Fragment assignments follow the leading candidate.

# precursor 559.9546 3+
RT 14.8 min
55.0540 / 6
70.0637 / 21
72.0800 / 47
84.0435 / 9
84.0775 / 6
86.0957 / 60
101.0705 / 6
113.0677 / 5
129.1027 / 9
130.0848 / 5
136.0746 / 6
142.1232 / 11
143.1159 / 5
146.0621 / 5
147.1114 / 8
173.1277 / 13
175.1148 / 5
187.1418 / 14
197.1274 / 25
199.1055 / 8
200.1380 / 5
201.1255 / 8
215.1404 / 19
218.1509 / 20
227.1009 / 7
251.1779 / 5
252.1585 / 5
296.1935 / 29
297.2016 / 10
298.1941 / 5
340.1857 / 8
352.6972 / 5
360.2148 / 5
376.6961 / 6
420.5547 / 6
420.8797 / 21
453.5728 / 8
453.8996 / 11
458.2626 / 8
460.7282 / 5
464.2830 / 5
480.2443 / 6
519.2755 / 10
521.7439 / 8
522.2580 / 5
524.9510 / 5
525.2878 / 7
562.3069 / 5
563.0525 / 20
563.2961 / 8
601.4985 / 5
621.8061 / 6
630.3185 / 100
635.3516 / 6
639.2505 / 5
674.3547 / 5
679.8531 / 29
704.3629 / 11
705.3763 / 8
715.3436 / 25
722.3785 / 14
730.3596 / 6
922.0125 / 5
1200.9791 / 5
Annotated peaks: y1 +K = 147.1114, y4 +PDV = 458.2626, y6 +PC(cam) = 715.3436, b5 = 522.2580, b6 +I = 635.3516, b7 +S = 722.3785, y1-H2O = 129.1027, y1-NH3 = 130.0848, b7-H2O = 704.3629, immonium P = 70.0637, immonium V = 72.0800, immonium Q-NH3 = 84.0435, immonium L/I = 86.0957, immonium Q = 101.0705
Peptide matches:
#1 HLGDVISIQPC(cam)PDVK (fair)

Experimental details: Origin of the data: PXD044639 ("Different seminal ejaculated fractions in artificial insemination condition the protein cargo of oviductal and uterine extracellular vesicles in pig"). The sample was taken from Sus scrofa domesticus. Conditions of this sample: strain: Large White x Landrace crossbred sows; time: day 6 after onset of estrus or insemination; method: Agilent 6550 Q-TOF, reversed-phase C18, positive ESI, auto MS/MS. Proteolysis was carried out with trypsin. Dissociation method: CID.